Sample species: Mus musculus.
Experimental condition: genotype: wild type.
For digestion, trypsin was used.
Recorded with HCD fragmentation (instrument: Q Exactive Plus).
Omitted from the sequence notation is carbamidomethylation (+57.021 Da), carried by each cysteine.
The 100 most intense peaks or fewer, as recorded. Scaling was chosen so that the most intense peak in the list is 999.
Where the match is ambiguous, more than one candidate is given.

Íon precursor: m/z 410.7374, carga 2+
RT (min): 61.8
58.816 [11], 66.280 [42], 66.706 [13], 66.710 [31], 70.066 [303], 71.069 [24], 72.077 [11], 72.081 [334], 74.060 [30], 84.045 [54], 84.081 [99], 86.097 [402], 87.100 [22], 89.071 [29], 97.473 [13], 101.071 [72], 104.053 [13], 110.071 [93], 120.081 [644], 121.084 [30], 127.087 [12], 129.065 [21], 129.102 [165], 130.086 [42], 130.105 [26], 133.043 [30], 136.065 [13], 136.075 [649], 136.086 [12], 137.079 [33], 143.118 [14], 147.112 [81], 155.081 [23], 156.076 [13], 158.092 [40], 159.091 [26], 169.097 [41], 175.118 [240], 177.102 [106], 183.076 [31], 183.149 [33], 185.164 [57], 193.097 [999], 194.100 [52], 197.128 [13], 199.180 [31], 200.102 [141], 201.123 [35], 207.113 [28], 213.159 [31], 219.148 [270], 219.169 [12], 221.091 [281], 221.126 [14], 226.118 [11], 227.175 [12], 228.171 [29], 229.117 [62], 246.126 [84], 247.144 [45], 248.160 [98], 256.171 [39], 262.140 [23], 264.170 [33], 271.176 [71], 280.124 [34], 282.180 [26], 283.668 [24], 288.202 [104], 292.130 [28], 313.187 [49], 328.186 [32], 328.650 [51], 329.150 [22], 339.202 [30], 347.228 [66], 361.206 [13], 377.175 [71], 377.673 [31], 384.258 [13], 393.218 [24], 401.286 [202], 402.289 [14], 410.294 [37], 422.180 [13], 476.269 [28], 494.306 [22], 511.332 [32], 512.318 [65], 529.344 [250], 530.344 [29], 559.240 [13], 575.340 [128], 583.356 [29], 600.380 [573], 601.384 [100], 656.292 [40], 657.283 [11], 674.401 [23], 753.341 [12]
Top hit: GYAQILR
ID confidence: high
Modified residues: none | Calculated mass: 819.4603 Da | Error: -0.0 ppm | Intensity explained: 53% | Backbone bonds with an ion: 5 of 6 | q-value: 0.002 | Protein match: Aconitate hydratase, mitochondrial (Aco2, Q99KI0) | Cleavage: one end was not made by the enzyme | Residues whose order the peaks leave open: G1-Y2
Ion assignments:
imm Q-NH3 84.045
imm L/I 86.097
imm L/I 13C 87.100
imm Q 101.071
imm Y 136.075
imm Y 13C 137.079
y1-NH3 158.092
y1 175.118
a2 193.097
a2 13C 194.100
internal IL-CO 199.180
internal AQ 200.102
b2 221.091
internal IL 227.175
y2-NH3 271.176
y2 288.202
b3 292.130
internal AQI 313.187
y3-NH3 384.258
y3 401.286
y3 13C 402.289
y4-H2O 511.332
y4-NH3 512.318
y4 529.344
y4 13C 530.344
y5-NH3 583.356
y5 600.380
y5 13C 601.384